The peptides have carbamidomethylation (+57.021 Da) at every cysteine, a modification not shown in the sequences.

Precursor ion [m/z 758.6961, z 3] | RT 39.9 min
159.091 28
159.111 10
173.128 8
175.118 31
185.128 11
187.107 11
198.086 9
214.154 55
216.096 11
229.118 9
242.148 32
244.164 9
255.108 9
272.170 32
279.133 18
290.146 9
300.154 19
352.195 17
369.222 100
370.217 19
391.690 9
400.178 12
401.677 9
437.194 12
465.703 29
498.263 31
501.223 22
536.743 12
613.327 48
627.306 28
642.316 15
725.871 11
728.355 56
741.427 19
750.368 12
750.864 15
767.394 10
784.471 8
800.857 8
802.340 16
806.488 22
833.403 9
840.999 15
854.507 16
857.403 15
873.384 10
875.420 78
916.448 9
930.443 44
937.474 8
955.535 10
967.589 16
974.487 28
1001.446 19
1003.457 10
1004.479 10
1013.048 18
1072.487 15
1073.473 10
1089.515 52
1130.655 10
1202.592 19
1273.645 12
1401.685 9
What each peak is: none made
Rank 1: none found
Precursor neutral mass: 2273.066 Da

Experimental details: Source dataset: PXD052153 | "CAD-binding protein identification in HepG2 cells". The sample under study is from Homo sapiens. Recorded for this sample: strain: HepG2; material: cell lysate; genotype: stable expression of FLAG-tagged CAD; treatment: pull-down with bait FLAG-CAD; extract: anti-FLAG M2 affinity purification, on-bead tryptic digest. The protease here was trypsin. MS2 spectra: HCD, acquired on Q Exactive.